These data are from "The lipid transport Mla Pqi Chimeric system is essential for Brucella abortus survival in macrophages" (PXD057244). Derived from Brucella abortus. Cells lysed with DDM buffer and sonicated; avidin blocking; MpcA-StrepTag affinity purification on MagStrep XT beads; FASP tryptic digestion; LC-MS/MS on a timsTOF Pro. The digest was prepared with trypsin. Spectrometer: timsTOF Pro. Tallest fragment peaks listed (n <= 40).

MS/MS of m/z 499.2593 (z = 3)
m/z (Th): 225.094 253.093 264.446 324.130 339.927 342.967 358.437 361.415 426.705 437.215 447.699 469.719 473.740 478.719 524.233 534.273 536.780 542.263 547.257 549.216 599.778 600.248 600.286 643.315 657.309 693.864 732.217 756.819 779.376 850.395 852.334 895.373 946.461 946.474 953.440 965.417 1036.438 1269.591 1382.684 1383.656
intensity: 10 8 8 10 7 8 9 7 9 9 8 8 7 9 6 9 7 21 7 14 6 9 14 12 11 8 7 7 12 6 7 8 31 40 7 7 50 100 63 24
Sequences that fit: {"LLADHPAC[Carbamidomethyl]AEALSK": "90%"}
Precursor error: +4.0 ppm; Explained intensity: 42%; Bond coverage: 5 of 13; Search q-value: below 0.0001; Source protein: 4-hydroxy-3-methylbut-2-en-1-yl diphosphate synthase (flavodoxin) (ispG, Q57BA5); Measured neutral mass: 1494.756 Da
Marked peaks: 324.130 (internal ADH), 437.215 (internal LADH), 473.740 (y9^2+), 542.263 (y10^2+), 599.778 (y11^2+), 600.248 (internal PAC[Carbamidomethyl]AEA), 946.461 (y9), 1269.591 (y12), 1382.684 (y13)